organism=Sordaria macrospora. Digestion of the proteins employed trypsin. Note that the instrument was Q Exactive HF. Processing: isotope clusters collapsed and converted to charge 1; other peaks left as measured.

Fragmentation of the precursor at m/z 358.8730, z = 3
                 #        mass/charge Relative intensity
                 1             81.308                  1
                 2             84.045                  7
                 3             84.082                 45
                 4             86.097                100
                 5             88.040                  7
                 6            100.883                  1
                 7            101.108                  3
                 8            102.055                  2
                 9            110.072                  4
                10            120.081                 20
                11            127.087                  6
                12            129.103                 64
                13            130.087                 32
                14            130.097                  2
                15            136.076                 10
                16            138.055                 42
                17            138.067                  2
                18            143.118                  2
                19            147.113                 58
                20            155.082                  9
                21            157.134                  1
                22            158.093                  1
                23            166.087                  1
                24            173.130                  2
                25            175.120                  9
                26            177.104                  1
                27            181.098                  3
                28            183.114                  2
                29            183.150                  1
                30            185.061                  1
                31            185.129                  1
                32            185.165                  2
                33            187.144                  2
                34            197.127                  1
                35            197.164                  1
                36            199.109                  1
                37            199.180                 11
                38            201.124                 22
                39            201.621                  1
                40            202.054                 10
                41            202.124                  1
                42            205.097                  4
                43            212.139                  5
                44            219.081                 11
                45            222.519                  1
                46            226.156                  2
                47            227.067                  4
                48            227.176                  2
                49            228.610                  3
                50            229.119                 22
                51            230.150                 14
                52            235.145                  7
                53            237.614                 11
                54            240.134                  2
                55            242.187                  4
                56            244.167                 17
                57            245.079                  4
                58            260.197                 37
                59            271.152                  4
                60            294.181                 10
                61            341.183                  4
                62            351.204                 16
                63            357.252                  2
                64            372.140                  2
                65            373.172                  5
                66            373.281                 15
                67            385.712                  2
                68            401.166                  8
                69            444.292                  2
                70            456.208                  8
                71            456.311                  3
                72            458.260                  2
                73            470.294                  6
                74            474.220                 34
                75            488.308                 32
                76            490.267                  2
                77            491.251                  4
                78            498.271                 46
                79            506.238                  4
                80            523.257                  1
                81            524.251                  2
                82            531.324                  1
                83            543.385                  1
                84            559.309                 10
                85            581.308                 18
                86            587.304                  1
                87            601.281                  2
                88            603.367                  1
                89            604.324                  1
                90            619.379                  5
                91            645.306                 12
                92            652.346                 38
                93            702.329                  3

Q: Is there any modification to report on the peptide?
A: Modifications to report: none.

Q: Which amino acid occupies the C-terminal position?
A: K, lysine.

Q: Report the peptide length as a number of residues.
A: 9 amino acid residues.

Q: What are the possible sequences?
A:
#1 TKEDIDLLK (prob. 0.99)

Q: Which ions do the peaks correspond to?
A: 84.045: E-H2O immonium; 84.082: K-NH3 immonium; 86.097: L/I immonium; 88.040: D immonium; 101.108: K immonium; 102.055: E immonium; 129.103: y1-H2O; 130.087: y1-NH3; 147.113: y1; 187.144: y3++; 212.139: b2-H2O; 228.610: b4-H2O++; 230.150: b2; 237.614: b4++; 242.187: y2-H2O; 260.197: y2; 341.183: b3-H2O; 373.172: internal KED; 373.281: y3; 456.208: b4-H2O; 470.294: y4-H2O; 474.220: b4; 488.308: y4; 559.309: a5; 587.304: b5; 702.329: b6

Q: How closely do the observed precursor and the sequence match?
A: The calculated m/z equals 358.8729; accordingly, the error equals +0.3 ppm.

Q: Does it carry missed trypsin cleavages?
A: Cleavage was missed after K2, for a total of 1.

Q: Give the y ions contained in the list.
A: y1, y2, y3 and y4.